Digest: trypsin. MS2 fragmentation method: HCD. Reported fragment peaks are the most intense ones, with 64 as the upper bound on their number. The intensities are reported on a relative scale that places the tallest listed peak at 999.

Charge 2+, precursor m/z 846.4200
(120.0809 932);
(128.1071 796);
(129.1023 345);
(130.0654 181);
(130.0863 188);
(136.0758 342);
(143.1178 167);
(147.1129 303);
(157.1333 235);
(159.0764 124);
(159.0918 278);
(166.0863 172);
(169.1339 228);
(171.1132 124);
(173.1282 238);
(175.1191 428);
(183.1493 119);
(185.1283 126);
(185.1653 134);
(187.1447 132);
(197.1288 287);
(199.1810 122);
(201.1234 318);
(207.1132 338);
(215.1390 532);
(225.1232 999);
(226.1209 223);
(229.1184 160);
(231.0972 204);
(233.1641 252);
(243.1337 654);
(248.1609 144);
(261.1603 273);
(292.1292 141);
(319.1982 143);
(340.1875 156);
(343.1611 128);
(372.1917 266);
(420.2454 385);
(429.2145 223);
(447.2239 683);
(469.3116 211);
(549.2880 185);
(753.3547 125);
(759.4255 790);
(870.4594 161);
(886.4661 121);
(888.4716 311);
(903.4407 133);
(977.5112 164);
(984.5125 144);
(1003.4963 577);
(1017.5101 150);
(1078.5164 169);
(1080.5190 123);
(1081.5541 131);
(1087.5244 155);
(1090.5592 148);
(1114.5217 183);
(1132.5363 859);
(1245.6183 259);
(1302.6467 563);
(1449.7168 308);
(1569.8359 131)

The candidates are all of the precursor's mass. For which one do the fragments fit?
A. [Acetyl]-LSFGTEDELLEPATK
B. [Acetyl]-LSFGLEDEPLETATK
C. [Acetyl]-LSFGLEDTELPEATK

B ([Acetyl]-LSFGLEDEPLETATK).

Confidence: 0.99
Ions assigned: 120.08 immonium F, 128.11 a1, 129.10 y1-H2O, 130.09 y1-NH3, 143.12 int. GL-CO, 147.11 y1, 171.11 int. GL, 215.14 a2, 225.12 b2-H2O, 231.10 int. ET, 243.13 b2, 248.16 y2, 292.13 int. SFG, 319.20 y3, 340.19 int. EPL, 372.19 b3-H2O, 420.25 y4, 429.21 b4-H2O, 447.22 b4, 549.29 y5, 759.43 y7, 870.46 y8-H2O, 888.47 y8, 1003.50 y9, 1114.52 y10-H2O, 1132.54 y10, 1245.62 y11, 1302.65 y12, 1449.72 y13